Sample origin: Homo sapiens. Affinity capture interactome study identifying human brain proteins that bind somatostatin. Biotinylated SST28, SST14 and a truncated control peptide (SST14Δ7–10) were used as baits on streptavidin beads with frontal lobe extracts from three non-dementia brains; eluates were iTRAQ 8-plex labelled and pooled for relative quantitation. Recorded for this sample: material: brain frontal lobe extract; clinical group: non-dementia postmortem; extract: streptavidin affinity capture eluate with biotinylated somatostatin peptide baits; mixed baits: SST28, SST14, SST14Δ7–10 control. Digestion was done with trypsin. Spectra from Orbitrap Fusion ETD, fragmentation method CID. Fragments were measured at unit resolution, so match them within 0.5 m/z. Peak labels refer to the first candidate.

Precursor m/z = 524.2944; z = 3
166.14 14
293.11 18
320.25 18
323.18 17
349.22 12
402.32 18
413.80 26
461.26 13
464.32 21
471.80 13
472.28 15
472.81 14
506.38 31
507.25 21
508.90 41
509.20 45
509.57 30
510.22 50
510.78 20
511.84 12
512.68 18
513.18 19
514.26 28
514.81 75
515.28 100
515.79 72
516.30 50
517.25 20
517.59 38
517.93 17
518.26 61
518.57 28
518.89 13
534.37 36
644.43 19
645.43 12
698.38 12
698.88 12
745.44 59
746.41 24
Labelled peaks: y3 +NLR = 402.32; y4 +L = 515.28; y5 +E = 644.43; y5 2+ = 323.18; y6 +T = 745.44; b2 +TK[iTRAQ8plex] = 534.37; b3 2+ +Y = 349.22; b4 2+ +E = 413.80; b5 2+ +T = 464.32; b9 2+ = 698.88; a2 = 506.38; precursor-H2O 3+ = 518.26; y6 M+1 = 746.41
Top hit: TK[iTRAQ8plex]YETELNLR
Chance of being right: 0.99
Calculated mass: 1569.8669 Da
Precursor error: -3.5 ppm
Matched intensity: 37%
Bonds covered: 7 of 9
Protein: Keratin, type I cytoskeletal 14 (KRT14, P02533)
Location: 202-211
Species: Homo sapiens
Observed mass: 1569.861 Da